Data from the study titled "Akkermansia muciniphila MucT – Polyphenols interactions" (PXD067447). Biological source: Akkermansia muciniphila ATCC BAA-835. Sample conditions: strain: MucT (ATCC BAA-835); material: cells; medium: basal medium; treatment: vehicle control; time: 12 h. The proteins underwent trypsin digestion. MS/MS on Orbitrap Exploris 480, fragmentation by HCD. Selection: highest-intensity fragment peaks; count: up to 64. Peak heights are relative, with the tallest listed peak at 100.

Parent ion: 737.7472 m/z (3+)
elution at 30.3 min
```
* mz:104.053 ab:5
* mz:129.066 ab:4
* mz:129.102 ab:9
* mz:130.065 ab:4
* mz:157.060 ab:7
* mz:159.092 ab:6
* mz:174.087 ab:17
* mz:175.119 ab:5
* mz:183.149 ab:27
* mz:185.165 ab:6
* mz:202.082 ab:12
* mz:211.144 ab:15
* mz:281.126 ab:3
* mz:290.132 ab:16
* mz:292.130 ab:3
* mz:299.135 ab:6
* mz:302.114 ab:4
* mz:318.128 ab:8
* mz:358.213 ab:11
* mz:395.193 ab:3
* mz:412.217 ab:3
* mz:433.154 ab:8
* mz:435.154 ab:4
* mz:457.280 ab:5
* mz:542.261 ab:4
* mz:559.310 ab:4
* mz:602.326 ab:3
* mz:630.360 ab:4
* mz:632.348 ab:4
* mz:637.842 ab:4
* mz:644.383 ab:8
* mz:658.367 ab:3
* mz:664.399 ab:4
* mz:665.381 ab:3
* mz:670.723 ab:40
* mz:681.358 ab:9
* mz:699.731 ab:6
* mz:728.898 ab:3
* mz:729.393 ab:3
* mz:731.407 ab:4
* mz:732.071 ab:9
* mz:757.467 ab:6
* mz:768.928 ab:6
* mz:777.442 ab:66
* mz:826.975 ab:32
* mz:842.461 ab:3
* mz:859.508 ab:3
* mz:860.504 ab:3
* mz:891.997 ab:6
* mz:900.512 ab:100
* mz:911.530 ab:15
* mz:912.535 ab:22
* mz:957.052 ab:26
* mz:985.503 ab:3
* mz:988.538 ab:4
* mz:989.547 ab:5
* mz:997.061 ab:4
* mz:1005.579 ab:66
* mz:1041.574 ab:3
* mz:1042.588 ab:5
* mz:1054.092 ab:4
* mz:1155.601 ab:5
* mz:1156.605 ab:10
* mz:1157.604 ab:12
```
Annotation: y1+ +R 175.12, y5+ 644.38, y6+ +L 757.47, y11++ 664.40, y13++ +PE 777.44, y14++ +V 826.98, y15++ +F 900.51, y16++ +I 957.05, y17++ +P 1005.58, y17+++ 670.72, y18+++ +S 699.73, b2+ +NS 202.08, b3+ +P 299.14, b4+ +I 412.22, y13-NH3++ 768.93, y15-NH3++ 892.00, y17-NH3++ 997.06, b3-H2O+ 281.13, b4-NH3+ 395.19, b5-NH3+ 542.26, a2+ 174.09, prec-NH3+++ 732.07, internal-PI-CO 183.15, internal-PI 211.14, internal-PIF 358.21, internal-PIFV 457.28
Candidate peptides:
1. NSPIFVPERETALLNKLNR: near certain, 99%
Mods: none; Precursor mass error: +1.2 ppm; Share of listed intensity explained: 69%; Cleavages seen: 10 of 18; Stretches of unproven order: P7-E8, R9-L13, N15-N18
Likely co-fragmented peptide: MWDEPALAAAQAAK (2+), giving b2+ 318.13, b3+ 433.15, y7+ 630.36, y10+ 911.53, y12+ 1155.60